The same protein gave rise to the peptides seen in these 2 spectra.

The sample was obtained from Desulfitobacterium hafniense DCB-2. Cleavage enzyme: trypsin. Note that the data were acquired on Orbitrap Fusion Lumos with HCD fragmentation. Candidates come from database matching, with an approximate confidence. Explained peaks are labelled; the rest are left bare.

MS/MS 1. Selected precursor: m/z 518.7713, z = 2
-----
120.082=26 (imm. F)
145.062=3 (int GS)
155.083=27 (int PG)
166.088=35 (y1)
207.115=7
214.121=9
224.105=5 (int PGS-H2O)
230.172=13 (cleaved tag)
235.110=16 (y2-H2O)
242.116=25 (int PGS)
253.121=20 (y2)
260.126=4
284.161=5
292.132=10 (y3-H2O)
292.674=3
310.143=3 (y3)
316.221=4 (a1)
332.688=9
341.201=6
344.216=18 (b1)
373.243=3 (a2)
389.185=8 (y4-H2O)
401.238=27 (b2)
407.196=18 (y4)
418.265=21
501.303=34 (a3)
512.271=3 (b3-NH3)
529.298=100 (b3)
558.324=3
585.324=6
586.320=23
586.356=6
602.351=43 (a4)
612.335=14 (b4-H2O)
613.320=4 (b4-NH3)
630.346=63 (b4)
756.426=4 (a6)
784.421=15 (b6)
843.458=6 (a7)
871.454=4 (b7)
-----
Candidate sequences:
1. [TMT6plex]-NGQTPGSF, probability 0.99

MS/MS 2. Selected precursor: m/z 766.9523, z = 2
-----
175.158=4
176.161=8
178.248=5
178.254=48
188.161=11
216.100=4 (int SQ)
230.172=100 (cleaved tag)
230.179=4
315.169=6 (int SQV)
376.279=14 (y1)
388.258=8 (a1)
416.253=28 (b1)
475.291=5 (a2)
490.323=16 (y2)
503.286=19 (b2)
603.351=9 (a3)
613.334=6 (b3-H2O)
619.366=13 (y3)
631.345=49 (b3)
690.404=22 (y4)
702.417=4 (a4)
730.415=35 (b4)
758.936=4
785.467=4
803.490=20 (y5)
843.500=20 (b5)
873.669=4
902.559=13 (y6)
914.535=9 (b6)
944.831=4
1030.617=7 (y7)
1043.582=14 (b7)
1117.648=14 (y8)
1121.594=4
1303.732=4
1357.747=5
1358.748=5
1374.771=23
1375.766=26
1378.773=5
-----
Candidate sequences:
1. [TMT6plex]-WSQVIAENK[TMT6plex], probability 0.99

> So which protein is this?
Trigger factor domain protein (Dhaf_0732, B8FW10).

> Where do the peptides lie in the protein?
WSQVIAENK (167-175), NGQTPGSF (301-308).

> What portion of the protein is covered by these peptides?
17 of the 311 residues, or 5%.